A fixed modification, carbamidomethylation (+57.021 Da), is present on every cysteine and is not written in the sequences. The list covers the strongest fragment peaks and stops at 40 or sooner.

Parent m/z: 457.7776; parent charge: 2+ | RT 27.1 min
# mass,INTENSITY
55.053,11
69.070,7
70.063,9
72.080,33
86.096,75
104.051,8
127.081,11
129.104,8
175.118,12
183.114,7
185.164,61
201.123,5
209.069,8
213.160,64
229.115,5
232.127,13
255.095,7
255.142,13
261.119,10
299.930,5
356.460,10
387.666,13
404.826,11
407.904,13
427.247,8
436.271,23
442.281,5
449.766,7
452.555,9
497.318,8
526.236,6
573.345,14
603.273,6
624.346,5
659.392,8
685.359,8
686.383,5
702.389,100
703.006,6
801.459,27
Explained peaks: 175.118 is y1, 573.345 is y4, 702.389 is y5, 801.459 is y6, 213.160 is b2, 442.281 is y3-NH3, 685.359 is y5-NH3, 185.164 is a2, 72.080 is immonium V, 86.096 is immonium L/I
Peptide call: IVENK(+43.01)LR
Estimated probability: 75%
Could also be: LVELERR - 10%
The evidence is split between these peptides.

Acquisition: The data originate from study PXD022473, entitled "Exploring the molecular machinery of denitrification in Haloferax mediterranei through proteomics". Species sampled: Haloferax mediterranei ATCC 33500. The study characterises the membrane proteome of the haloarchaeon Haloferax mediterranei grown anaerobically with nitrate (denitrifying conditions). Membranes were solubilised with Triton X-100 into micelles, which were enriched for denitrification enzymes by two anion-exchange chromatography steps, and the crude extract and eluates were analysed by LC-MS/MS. Conditions of this sample: strain: R-4 (ATCC 33500); material: membrane fraction (detergent micelles); genotype: wild type; treatment: anaerobic with 50 mM nitrate (denitrifying); time: 6 days anaerobic incubation; medium: 20% salt water with 0.5% yeast extract; extract: Triton X-100 solubilised membrane proteins; method: reversed-phase peptide LC, positive ESI QTOF, Auto MS/MS. enzyme=trypsin. Fragmentation by CID.